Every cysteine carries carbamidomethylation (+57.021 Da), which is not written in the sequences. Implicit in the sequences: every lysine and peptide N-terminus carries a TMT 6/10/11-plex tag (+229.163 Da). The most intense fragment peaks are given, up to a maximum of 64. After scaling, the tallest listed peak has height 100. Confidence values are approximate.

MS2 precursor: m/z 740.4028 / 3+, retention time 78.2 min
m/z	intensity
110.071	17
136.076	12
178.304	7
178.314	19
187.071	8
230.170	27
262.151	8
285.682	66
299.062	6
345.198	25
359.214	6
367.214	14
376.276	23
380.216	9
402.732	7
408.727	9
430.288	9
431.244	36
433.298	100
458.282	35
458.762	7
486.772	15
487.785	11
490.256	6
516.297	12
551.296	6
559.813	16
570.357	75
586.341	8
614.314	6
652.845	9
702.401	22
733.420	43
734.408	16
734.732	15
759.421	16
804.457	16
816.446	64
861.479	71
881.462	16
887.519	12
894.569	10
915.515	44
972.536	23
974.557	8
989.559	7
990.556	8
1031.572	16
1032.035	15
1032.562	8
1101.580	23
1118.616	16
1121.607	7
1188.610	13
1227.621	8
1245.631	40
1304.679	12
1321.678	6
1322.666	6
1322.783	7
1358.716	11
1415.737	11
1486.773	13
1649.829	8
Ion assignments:
  376.276 y1
  433.298 y2
  570.357 y3
  285.682 y3++
  733.420 y4
  367.214 y4++
  804.457 y5
  402.732 y5++
  861.479 y6
  431.244 y6++
  974.557 y7
  487.785 y7++
  516.297 y8++
  1118.616 y9
  559.813 y9++
  1304.679 y11
  652.845 y11++
  881.462 y16++
  345.198 b1
  458.282 b2
  702.401 b4
  759.421 b5
  816.446 b6
  915.515 b7
  972.536 b8
  1101.580 b9
  1188.610 b10
  1245.631 b11
  1358.716 b12
  1415.737 b13
  1486.773 b14
  1649.829 b15
  551.296 y9-NH3++
  1227.621 b11-H2O
  430.288 a2
  887.519 a7
  734.732 precursor-NH3+++
  187.071 internal GE
  110.071 immonium H
  136.076 immonium Y
  230.170 intact tag
Possible identities:
  DLPFGGVGESGIGAYHGK	0.50
  DLPFGGVGESGLGAYHGK	0.50
Measured neutral mass: 2218.187 Da

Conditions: Source organism: Arabidopsis thaliana. Sample details: strain: Col-4; material: seedlings; genotype: wild type; medium: half-strength Murashige and Skoog, 1% sucrose, agar; fraction: 5. Proteins were digested with trypsin. Data were collected with HCD fragmentation on Orbitrap Fusion Lumos.